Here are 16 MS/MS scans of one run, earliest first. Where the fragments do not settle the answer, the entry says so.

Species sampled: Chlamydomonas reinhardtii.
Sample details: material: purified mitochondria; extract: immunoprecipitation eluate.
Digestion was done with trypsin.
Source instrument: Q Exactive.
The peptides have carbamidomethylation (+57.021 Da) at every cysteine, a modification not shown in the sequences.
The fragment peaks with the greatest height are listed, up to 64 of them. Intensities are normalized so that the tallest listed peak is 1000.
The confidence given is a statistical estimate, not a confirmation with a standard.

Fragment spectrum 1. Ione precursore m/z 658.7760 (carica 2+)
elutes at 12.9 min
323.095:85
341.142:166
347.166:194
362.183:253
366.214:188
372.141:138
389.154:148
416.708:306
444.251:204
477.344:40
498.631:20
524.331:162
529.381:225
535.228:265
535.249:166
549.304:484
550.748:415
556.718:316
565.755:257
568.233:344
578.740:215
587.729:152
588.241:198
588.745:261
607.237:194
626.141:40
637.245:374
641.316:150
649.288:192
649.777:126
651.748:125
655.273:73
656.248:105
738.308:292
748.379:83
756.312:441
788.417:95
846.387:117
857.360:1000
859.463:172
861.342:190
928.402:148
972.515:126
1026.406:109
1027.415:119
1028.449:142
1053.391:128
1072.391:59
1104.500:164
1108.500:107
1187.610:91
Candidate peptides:
  AAMDATTSDYDR - almost certain, 99%
Monoisotopic mass: 1315.5350 Da | Bond coverage: 7 of 11
Marked peaks:
mz,ion
389.154,b(4)
568.233,y(4)
578.740,y(10)-H2O++
587.729,y(10)++
637.245,y(5)-H2O
649.777,parent-H2O++
655.273,y(5)
738.308,y(6)-H2O
756.312,y(6)
857.360,y(7)
928.402,y(8)
1026.406,y(9)-NH3
1027.415,b(10)

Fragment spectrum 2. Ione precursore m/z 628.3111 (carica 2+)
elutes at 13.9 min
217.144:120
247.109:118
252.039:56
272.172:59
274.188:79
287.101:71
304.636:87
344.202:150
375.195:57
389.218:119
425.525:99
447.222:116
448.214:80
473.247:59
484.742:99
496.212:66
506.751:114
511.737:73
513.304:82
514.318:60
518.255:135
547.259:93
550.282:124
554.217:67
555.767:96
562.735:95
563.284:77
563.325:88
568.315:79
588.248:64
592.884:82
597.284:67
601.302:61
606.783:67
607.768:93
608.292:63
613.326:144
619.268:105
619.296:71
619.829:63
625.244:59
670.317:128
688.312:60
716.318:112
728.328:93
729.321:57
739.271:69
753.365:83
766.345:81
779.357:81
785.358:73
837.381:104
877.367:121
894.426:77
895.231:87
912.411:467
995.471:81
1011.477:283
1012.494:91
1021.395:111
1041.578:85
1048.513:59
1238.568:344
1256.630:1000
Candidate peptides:
  MLVEQHEVDR - almost certain, 99%
Monoisotopic mass: 1254.6027 Da | Bond coverage: 6 of 9
Marked peaks:
mz,ion
344.202,b(3)
389.218,y(3)
473.247,b(4)
518.255,y(4)
601.302,b(5)
619.296,parent-H2O++
766.345,y(6)-NH3
912.411,y(7)
1011.477,y(8)

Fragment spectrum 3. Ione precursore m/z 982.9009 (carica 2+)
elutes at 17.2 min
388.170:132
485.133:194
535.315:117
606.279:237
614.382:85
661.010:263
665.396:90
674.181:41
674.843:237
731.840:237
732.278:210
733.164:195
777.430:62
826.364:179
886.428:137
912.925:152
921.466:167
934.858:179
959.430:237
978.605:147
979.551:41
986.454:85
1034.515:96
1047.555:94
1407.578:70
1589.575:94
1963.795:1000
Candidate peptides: unassigned

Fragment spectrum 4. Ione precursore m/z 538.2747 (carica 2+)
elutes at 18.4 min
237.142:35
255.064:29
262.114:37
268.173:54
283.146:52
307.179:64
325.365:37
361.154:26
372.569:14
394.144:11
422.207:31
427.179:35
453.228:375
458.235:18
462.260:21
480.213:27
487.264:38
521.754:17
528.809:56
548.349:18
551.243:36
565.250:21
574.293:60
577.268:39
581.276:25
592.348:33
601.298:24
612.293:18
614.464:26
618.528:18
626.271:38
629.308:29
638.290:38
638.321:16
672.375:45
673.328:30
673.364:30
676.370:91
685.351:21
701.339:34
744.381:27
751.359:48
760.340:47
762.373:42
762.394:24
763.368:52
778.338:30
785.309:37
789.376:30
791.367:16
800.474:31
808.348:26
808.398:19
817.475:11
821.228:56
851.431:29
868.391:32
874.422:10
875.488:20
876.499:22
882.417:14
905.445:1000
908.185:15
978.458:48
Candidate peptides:
  AVPGLSAM(ox)ADK - almost certain, 98%
Monoisotopic mass: 1074.5379 Da | Bond coverage: 6 of 10
Marked peaks:
mz,ion
307.179,b(4)-H2O
453.228,y(9)++
480.213,y(4)
551.243,y(5)
638.290,y(6)
751.359,y(7)
791.367,y(8)-NH3
808.398,y(8)
905.445,y(9)

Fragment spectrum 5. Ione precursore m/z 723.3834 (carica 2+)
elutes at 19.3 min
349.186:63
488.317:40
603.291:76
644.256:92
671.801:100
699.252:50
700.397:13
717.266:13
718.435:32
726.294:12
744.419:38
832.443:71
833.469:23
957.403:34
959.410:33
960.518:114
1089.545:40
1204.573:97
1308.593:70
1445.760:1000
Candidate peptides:
  IKDEQDQTLSLR - highly likely, 90%
Monoisotopic mass: 1444.7522 Da | Bond coverage: 4 of 11
Marked peaks:
mz,ion
488.317,y(4)
700.397,y(6)-NH3
832.443,y(7)
1089.545,y(9)
1204.573,y(10)
1445.760,parent

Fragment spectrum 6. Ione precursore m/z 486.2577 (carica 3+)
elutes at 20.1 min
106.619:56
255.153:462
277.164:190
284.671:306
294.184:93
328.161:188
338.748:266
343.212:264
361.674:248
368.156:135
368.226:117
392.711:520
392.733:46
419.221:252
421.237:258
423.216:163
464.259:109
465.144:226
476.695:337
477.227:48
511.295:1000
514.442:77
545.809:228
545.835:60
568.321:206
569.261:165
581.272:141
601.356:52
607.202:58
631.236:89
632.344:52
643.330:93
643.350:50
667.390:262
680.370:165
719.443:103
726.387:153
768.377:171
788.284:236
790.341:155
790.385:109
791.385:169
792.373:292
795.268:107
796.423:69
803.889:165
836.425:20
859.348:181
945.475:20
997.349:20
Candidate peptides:
  EHTPPVEVGPAAPR - highly likely, 90%
Monoisotopic mass: 1455.7470 Da | Bond coverage: 6 of 13
Marked peaks:
mz,ion
294.184,int(PPV)
343.212,y(3)
368.156,b(3)
511.295,y(5)
568.321,y(6)
643.330,b(6)-H2O
667.390,y(7)
790.385,b(7)
796.423,y(8)

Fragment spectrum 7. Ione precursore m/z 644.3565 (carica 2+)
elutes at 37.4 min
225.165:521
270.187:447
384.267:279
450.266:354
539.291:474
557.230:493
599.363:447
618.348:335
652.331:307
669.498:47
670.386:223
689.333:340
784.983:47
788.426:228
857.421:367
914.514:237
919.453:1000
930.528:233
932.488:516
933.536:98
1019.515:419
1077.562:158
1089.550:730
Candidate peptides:
  VVAVMVAEGDAVK - highly likely, 90%
Monoisotopic mass: 1286.6904 Da | Bond coverage: 5 of 12
Marked peaks:
mz,ion
599.363,b(6)
670.386,b(7)
689.333,y(7)
788.426,y(8)
919.453,y(9)
1089.550,y(11)

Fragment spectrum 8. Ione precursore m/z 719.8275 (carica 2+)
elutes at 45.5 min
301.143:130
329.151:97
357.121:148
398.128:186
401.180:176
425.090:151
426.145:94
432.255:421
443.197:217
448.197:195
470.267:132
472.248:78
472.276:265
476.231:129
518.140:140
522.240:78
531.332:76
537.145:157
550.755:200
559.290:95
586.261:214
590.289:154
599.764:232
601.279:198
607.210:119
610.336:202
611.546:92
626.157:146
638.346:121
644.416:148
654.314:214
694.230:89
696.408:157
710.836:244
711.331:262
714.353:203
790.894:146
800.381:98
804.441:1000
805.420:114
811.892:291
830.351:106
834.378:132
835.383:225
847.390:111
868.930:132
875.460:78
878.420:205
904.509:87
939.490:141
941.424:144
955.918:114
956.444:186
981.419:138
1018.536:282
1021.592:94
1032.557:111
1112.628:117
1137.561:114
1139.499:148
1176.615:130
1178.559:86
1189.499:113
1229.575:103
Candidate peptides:
  MECDVCLVSIGR - almost certain, 99%
Monoisotopic mass: 1437.6414 Da | Bond coverage: 7 of 11
Marked peaks:
mz,ion
432.255,y(4)
518.140,b(4)-H2O
531.332,y(5)
644.416,y(6)
654.314,y(11)++
710.836,parent-H2O++
711.331,parent-H2O++ isotope
804.441,y(7)
1018.536,y(9)
1178.559,y(10)
1189.499,b(10)-H2O

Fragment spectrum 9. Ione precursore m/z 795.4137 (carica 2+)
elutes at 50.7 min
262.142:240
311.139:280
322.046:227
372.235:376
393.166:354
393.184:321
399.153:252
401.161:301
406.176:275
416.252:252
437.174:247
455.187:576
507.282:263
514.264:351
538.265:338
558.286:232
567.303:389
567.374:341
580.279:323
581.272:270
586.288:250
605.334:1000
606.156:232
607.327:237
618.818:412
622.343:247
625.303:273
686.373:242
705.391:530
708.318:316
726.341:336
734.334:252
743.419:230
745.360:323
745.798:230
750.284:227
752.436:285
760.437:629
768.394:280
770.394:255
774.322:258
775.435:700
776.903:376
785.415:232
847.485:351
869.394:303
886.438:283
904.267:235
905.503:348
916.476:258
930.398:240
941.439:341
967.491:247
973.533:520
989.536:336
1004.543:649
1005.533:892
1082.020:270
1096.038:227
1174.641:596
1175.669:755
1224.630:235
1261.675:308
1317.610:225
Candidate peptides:
  EAQSGLGTAAVIVMDK - almost certain, 99%
Monoisotopic mass: 1588.8131 Da | Bond coverage: 8 of 15
Marked peaks:
mz,ion
262.142,y(2)
311.139,b(3)-H2O
393.184,y(3)
399.153,b(4)-NH3
455.187,b(5)-H2O
558.286,a(6)
586.288,b(6)
605.334,y(5)
622.343,y(13)-H2O++
625.303,b(7)-H2O
686.373,y(14)-H2O++
726.341,b(8)-H2O
775.435,y(7)
869.394,b(10)-NH3
886.438,b(10)
967.491,b(11)-H2O
1004.543,y(10)
1174.641,y(12)
1261.675,y(13)

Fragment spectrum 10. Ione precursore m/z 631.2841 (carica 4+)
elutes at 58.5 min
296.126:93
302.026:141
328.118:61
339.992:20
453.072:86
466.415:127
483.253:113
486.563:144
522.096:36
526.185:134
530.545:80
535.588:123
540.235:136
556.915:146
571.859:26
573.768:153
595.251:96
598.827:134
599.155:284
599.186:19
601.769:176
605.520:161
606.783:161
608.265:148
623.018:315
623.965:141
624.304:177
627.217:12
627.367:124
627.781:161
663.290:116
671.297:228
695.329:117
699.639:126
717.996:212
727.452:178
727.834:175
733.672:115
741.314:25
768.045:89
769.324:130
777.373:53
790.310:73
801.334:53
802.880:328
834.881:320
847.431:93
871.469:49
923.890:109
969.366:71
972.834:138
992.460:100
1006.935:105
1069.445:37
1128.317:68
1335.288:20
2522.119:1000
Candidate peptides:
  NPDDPDTVDVIMHM(ox)LDRDHDR - about even, 50%
  NPDDPDTVDVIM(ox)HMLDRDHDR - about even, 40%
Too few site-determining ions to place the modification firmly.
Marked peaks (first sequence):
mz,ion
556.915,y(13)+++
671.297,y(10)++
727.834,y(11)++
777.373,y(12)++
790.310,b(14)-NH3++
802.880,y(13)-CH4SO++
834.881,y(13)++
969.366,b(9)
992.460,y(16)++

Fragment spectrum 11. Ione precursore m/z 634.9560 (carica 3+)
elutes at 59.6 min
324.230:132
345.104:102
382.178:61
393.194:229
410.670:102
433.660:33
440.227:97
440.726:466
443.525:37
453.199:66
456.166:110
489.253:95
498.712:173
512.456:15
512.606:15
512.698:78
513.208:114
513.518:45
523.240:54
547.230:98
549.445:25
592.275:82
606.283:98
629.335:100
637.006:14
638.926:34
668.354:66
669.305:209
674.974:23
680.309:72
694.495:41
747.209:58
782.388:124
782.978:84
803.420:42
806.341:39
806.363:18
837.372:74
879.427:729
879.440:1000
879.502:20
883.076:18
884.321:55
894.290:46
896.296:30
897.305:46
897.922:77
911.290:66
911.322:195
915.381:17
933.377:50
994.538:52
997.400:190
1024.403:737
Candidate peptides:
  GDGDYKDCIPLFESMR - highly likely, 90%
Monoisotopic mass: 1901.8288 Da | Bond coverage: 6 of 15
Marked peaks:
mz,ion
324.230,int(IPL)
345.104,b(4)
393.194,y(3)
440.227,y(7)++
456.166,b(8)++
512.698,b(9)++
669.305,y(5)
782.388,y(6)
879.440,y(7)
894.290,b(8)-NH3
911.322,b(8)
1024.403,b(9)

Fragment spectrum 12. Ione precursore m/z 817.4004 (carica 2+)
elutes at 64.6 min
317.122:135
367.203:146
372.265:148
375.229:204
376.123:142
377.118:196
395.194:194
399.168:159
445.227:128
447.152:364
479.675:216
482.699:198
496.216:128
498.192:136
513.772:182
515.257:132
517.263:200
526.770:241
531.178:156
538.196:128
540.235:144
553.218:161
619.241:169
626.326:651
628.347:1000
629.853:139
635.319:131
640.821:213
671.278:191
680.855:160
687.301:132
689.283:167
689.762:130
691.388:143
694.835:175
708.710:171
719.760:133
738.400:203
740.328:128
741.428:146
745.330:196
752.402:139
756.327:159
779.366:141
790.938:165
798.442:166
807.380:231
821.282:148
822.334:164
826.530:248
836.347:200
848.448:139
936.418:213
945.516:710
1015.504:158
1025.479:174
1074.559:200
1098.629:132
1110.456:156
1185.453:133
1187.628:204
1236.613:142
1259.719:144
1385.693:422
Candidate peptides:
  MDEALEFGLPGVAER - almost certain, 99%
Monoisotopic mass: 1632.7818 Da | Bond coverage: 7 of 14
Marked peaks:
mz,ion
376.123,b(3)
447.152,b(4)
628.347,y(6)
629.853,y(12)++
671.278,b(6)-H2O
689.283,b(6)
741.428,y(7)
798.442,y(8)
836.347,b(7)
945.516,y(9)
1074.559,y(10)
1187.628,y(11)

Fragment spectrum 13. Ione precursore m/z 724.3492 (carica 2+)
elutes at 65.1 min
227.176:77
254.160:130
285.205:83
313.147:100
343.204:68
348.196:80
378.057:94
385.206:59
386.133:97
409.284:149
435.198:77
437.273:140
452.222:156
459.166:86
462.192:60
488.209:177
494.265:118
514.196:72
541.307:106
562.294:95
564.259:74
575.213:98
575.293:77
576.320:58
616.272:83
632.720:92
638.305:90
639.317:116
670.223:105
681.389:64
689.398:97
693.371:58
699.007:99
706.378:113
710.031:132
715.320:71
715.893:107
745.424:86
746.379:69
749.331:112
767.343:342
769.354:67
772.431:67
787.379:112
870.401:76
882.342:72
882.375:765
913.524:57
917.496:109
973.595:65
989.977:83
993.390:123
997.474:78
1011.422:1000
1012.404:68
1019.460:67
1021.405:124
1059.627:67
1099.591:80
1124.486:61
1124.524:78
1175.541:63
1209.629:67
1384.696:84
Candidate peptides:
  (pyro)-QVLIEDEWYNR - almost certain, 99%
Monoisotopic mass: 1446.6779 Da | Bond coverage: 6 of 10
Marked peaks:
mz,ion
435.198,y(3)-NH3
437.273,b(4)
452.222,y(3)
638.305,y(4)
749.331,y(5)-H2O
767.343,y(5)
882.375,y(6)
993.390,y(7)-H2O
1011.422,y(7)
1124.486,y(8)

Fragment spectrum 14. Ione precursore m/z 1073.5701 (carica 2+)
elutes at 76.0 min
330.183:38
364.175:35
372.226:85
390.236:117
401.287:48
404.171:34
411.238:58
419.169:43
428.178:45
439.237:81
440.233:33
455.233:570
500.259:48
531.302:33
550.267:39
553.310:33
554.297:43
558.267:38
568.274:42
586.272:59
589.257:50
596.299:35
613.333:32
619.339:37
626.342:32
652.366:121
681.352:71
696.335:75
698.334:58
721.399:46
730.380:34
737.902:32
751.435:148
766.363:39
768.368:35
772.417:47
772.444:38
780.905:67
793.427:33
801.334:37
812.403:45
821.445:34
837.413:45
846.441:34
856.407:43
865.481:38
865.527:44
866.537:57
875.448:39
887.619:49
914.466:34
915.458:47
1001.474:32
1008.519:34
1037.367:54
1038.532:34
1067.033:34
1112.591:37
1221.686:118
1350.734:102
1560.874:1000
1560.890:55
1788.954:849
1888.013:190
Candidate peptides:
  (pyro)-QFVPMPIEQQTIVVYAATK - almost certain, 99%
Monoisotopic mass: 2145.1180 Da | Bond coverage: 9 of 18
Marked peaks:
mz,ion
330.183,a(3)
372.226,y(4)-H2O
390.236,y(4)
439.237,int(PMPI)
455.233,b(4)
586.272,b(5)
652.366,y(6)
696.335,int(PMPIEQ)
751.435,y(7)
772.417,y(14)-NH3++
846.441,y(15)++
1221.686,y(11)
1350.734,y(12)
1560.874,y(14)
1788.954,y(16)
1888.013,y(17)

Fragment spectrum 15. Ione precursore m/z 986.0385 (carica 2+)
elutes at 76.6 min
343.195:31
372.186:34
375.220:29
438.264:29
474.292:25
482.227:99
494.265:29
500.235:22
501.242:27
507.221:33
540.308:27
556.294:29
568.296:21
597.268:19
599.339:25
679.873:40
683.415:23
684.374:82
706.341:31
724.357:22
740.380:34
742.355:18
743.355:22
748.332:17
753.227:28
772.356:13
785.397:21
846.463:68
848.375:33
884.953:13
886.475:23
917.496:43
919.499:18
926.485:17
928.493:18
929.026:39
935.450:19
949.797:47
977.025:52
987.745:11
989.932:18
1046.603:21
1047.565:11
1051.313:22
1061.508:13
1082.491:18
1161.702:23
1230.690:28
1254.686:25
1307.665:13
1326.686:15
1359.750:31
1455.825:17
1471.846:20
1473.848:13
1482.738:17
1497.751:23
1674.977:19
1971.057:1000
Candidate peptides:
  DAIAELEALKAEATAVLDK - highly likely, 90%
Monoisotopic mass: 1970.0572 Da | Bond coverage: 8 of 18
Marked peaks:
mz,ion
343.195,int(ATAV)
375.220,y(3)
474.292,y(4)
482.227,b(5)-H2O
500.235,b(5)
679.873,y(13)++
724.357,b(7)-H2O
740.380,b(15)-H2O++
742.355,b(7)
846.463,y(8)
917.496,y(9)
919.499,y(18)-H2O++
926.485,b(9)
977.025,parent-H2O++
1307.665,b(13)-H2O
1471.846,y(14)
1497.751,b(15)
1971.057,parent

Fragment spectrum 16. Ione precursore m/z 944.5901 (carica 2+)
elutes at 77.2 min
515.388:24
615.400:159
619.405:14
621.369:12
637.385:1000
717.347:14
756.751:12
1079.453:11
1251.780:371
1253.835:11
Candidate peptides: unidentified